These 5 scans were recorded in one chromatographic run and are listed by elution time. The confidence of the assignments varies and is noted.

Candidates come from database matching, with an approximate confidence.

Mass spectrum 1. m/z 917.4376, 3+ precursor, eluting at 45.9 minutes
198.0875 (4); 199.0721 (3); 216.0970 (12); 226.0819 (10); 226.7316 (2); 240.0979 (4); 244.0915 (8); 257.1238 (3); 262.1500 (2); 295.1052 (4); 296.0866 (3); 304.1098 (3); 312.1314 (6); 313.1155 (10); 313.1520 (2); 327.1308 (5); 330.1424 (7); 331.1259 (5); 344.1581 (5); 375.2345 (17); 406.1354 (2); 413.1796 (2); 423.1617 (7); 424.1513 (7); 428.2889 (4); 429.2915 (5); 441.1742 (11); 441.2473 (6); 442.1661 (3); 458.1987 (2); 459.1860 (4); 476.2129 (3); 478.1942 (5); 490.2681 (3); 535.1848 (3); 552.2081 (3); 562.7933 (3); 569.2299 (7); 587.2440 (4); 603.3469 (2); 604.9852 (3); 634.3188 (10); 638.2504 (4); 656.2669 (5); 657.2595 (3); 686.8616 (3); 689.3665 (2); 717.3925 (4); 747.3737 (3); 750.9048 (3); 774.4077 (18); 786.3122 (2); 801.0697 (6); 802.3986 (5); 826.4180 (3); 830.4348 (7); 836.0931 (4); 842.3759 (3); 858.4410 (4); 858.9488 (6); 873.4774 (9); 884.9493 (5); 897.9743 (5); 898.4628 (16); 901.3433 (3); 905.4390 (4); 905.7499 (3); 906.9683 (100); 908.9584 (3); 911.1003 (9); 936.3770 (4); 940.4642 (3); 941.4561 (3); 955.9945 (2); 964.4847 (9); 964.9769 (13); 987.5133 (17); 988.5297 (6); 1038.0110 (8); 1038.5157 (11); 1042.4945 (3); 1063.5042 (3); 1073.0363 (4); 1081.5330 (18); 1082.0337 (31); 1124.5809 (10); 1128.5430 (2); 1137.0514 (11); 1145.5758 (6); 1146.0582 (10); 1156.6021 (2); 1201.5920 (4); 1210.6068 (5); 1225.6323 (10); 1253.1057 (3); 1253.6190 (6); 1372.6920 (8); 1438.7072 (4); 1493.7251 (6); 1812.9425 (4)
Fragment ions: a2 at 216.10, b2-H2O at 226.08, b2 at 244.09, int(QQ) at 257.12, y2 at 262.15, int(NSQ-H2O) at 312.13, b3-H2O at 313.12, int(PGGT) at 313.15, int(DPGG) at 327.13, int(NSQ) at 330.14, b3 at 331.13, int(SQQ) at 344.16, y3 at 375.23, b4-H2O at 441.17, int(PGGTK) at 441.25, int(NSQQ) at 458.20, b4 at 459.19, int(QSFD) at 478.19, y4 at 490.27, y10++ at 562.79, b5-H2O at 569.23, b5 at 587.24, y5 at 603.35, b6-H2O at 656.27, b6-NH3 at 657.26, y12++ at 686.86, y6 at 717.39, y13++ at 750.90, y7 at 774.41, y16++ at 858.44, y16++ 13C at 858.95, y8 at 873.48, y17-H2O++ at 897.97, y17-NH3++ at 898.46, y17++ at 906.97, precursor-NH3+++ at 911.10, b8 at 936.38, y18++ at 964.48, y9 at 987.51, y19++ at 1038.01, y19++ 13C at 1038.52, y20-NH3++ at 1073.04, y20++ at 1081.53, y20++ 13C at 1082.03, y10 at 1124.58, y21-NH3++ at 1137.05, y21++ at 1145.58, y11 at 1225.63, y23++ at 1253.11, y12 at 1372.69, y17 at 1812.94
Hits:
* ENSQQSFDPGGTKFTHNVGNIDISR via the M+2 peak [0.99]
Bond coverage: 20 of 24 | Order not fixed by the main ion series: E1-N2, G10-T12, S24-R25

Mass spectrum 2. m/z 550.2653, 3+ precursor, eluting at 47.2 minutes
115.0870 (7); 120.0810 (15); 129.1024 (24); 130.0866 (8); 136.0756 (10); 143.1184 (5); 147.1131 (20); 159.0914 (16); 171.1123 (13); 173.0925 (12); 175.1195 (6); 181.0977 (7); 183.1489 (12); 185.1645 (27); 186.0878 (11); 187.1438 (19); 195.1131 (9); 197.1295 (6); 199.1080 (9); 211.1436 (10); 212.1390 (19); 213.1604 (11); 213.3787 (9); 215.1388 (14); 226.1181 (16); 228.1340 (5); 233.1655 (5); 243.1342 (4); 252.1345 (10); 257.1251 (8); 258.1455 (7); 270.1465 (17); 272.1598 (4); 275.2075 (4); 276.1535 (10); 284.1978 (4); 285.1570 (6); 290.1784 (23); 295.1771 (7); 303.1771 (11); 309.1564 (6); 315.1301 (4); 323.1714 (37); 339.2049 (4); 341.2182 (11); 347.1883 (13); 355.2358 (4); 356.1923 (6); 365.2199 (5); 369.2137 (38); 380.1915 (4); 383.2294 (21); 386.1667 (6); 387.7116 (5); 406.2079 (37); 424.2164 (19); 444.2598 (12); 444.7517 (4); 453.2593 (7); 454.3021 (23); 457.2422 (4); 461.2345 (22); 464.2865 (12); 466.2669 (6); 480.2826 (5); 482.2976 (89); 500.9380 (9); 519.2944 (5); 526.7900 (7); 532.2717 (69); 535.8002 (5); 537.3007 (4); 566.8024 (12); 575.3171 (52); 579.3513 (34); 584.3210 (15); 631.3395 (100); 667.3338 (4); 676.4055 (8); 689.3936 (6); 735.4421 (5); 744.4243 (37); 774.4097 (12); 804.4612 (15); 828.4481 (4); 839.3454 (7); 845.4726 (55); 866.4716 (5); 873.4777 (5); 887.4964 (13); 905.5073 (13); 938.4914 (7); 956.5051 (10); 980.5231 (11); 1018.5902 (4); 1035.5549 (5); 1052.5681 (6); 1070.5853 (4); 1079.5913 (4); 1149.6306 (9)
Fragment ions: -
Hits: no peptide assigned

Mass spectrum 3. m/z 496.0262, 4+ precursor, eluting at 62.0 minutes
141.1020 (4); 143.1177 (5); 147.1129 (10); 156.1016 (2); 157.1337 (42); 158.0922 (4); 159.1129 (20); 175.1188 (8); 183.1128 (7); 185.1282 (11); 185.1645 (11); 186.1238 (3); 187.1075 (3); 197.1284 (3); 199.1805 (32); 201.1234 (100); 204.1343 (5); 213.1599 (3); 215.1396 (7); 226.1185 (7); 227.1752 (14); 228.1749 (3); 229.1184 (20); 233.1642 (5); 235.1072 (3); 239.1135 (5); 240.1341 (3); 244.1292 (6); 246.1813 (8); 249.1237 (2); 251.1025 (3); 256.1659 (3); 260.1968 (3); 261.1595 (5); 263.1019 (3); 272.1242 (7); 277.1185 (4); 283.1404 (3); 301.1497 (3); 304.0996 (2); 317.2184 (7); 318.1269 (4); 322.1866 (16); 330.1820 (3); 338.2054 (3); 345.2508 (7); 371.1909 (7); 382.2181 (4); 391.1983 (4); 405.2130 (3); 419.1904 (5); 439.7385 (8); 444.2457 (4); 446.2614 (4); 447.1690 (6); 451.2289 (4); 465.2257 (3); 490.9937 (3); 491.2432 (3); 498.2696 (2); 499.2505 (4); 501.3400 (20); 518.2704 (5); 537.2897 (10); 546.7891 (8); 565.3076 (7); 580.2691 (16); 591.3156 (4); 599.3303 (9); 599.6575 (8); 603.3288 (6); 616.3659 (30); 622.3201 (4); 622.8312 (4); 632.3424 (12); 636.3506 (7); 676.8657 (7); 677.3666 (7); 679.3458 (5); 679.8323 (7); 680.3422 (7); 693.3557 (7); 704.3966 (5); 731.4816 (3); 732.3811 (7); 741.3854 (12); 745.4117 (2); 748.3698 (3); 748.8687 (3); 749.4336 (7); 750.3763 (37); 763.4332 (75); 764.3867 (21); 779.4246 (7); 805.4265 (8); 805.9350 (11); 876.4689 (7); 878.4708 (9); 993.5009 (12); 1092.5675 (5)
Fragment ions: a2 at 157.13, y1-NH3 at 158.09, y1 at 175.12, b2 at 185.13, y3++ at 226.12, int(DKG) at 301.15, y2 at 322.19, int(KEF) at 405.21, y7++ at 439.74, int(SVKE) at 444.25, y3 at 451.23, y13+++ at 537.29, y9++ at 546.79, y4 at 580.27, y10++ at 603.33, y11++ at 676.87, y11++ 13C at 677.37, y5 at 693.36, y12++ at 741.39, y6 at 750.38, y13++ at 805.43, y13++ 13C at 805.94, y7 at 878.47, y8 at 993.50, y9 at 1092.57
Hits:
* ALSVKEFLVDKGIEEFR via the M+1 peak [0.99]
Bond coverage: 14 of 16 | Order not fixed by the main ion series: A1-L2, S3-V4

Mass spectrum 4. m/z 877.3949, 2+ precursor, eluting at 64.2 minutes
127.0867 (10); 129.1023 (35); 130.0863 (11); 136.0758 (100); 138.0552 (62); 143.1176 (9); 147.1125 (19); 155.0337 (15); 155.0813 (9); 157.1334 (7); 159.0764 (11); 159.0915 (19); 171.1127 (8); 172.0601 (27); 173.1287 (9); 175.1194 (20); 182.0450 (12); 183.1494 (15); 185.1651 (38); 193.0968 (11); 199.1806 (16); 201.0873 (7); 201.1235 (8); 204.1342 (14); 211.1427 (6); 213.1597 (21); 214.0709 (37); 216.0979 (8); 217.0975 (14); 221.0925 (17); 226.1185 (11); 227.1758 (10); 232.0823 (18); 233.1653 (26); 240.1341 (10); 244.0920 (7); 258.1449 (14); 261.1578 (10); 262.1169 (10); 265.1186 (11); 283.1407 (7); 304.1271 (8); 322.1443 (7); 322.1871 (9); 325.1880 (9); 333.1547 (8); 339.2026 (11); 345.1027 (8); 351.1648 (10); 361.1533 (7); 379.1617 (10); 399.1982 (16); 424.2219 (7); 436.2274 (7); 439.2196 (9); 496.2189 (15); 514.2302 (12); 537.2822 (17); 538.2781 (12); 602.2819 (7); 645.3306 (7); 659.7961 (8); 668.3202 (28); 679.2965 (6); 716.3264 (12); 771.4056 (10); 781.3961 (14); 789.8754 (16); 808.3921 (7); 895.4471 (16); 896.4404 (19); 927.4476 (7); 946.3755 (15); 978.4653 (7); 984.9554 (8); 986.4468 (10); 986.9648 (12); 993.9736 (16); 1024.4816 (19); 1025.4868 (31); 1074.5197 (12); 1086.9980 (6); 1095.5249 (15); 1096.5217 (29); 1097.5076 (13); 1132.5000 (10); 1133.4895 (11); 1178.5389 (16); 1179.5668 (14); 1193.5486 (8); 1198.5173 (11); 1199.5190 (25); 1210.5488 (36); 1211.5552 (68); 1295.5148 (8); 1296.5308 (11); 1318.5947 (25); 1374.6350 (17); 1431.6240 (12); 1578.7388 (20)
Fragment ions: imm. Y at 136.08, y1 at 175.12, a2 at 193.10, int(GTG) at 216.10, b2 at 221.09, b3-H2O at 304.13, b3 at 322.14, y2 at 322.19, a4 at 351.16, b4-H2O at 361.15, b4 at 379.16, y3 at 436.23, y7-H2O++ at 439.22, y4 at 537.28, y5 at 668.32, y6 at 781.40, y7 at 895.45, y8 at 1024.48, y8 13C at 1025.49, y9 at 1095.52, y9 13C at 1096.52, y10 at 1210.55, y10 13C at 1211.56
Hits:
* YGTGYDAENIMTNFR via the M+2 peak [0.98]
Bond coverage: 13 of 14 | Order not fixed by the main ion series: Y1-G2

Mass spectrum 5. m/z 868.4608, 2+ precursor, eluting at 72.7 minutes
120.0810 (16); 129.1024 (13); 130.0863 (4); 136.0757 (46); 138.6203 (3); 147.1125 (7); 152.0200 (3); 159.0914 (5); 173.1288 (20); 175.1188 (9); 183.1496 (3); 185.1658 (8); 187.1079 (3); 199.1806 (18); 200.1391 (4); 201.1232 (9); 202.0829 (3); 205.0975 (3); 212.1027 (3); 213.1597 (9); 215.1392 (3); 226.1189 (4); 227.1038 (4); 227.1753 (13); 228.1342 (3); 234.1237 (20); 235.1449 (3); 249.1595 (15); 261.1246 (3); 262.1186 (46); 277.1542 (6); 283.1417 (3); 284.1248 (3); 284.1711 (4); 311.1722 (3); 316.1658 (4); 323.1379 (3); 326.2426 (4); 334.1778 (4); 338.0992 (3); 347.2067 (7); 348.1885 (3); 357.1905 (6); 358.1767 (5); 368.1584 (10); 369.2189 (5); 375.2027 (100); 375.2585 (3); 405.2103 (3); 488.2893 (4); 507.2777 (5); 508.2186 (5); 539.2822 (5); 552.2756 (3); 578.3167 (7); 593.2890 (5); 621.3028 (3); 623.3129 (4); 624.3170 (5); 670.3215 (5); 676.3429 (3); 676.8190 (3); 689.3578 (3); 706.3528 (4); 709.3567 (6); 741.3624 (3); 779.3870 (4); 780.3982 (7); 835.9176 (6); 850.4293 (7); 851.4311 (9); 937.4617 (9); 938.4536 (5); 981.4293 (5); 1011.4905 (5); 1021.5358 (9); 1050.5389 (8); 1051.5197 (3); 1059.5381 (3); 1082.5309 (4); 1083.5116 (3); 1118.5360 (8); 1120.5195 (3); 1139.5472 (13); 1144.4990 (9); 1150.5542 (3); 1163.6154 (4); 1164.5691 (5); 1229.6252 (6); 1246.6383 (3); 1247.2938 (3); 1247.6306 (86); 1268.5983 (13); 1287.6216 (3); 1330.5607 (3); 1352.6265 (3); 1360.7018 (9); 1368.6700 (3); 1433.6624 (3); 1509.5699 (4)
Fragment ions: imm. F at 120.08, y1-H2O at 129.10, y1-NH3 at 130.09, y1 at 147.11, int(LI-CO) at 199.18, y2-H2O at 200.14, y2-NH3 at 201.12, int(PQ[+0.9840]) at 227.10, int(LI) at 227.18, a2 at 234.12, b2 at 262.12, int(PQ[+0.9840]G) at 284.12, a3 at 347.21, b3-H2O at 357.19, b3-NH3 at 358.18, b3 at 375.20, b4 at 488.29, y5 at 507.28, int(PQ[+0.9840]GLAA) at 539.28, y6 at 578.32, y13++ at 624.32, y7 at 709.36, y8 at 780.40, y9 at 851.43, y11 at 1021.54, y13-H2O at 1229.63, y13 at 1247.63, y14 at 1360.70
Hits:
* NFLIPQ[+0.9840]GLAAMATTSAK via the M+1 peak [0.90]
Bond coverage: 10 of 16 | Order not fixed by the main ion series: N1-F2, P5-Q6, G7-L8, T13-A16

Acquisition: Species of origin: Maribacter sp. MAR_2009_72. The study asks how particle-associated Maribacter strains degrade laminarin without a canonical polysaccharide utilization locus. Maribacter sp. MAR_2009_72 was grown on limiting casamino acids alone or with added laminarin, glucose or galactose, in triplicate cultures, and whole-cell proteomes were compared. Protease used: trypsin. Acquisition: HCD on Q Exactive HF.